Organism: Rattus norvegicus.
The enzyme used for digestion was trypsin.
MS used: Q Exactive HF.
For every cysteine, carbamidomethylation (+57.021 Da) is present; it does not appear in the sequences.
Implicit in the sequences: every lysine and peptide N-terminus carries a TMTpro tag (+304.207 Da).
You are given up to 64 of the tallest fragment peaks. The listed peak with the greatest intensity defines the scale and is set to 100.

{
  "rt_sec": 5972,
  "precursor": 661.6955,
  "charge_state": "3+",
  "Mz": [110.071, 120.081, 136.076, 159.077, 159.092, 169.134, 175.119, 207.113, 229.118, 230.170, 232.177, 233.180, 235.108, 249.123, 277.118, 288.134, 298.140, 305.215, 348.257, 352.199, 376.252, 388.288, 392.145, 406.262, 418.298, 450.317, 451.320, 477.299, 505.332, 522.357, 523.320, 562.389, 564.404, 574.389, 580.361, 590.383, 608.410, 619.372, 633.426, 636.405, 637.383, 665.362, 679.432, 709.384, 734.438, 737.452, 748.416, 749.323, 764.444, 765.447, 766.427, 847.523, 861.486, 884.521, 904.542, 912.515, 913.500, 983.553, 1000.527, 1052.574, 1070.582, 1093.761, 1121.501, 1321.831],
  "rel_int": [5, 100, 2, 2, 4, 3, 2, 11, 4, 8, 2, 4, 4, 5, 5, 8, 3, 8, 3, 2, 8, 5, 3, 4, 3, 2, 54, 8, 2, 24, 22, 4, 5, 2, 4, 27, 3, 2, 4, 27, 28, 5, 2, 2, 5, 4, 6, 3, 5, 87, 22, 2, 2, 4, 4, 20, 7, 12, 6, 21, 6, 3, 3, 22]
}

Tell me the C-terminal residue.
Residue: lysine (K).

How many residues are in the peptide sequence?
Length: 12 residues.

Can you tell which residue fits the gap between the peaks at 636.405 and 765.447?
Taking the difference yields 129.042, in agreement with glutamate (E), residue mass 129.043.

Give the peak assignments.
- y1 +K, 451.320
- y2 +A, 522.357
- y3 +D, 637.383
- y4 +E, 766.427
- y5 +F, 913.500
- y6 +S, 1000.527
- b1 +A, 376.252
- b2 +F, 523.320
- b3 +I, 636.405
- b4 +E, 765.447
- b5 +F, 912.515
- b6 +A, 983.553
- b7 +S, 1070.582
- y2-17, 505.332
- y3-18, 619.372
- y4-18, 748.416
- b7-18, 1052.574
- a1, 348.257
- a3, 608.410
- a4, 737.452
- a5, 884.521
- int. AS, 159.077
- int. SF-28, 207.113
- int. SF, 235.108
- int. EF-28, 249.123
- int. EF, 277.118
- int. FED, 392.145
- imm F, 120.081
- tag ion, 305.215

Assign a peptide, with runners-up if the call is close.
- AFIEFASFEDAK [99%]

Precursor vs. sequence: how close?
Calc. m/z 661.6955, error 0.0 ppm.

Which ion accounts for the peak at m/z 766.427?
For m/z 766.427, the assignment is y4: the last 4 residues (EDAK), charge 1+.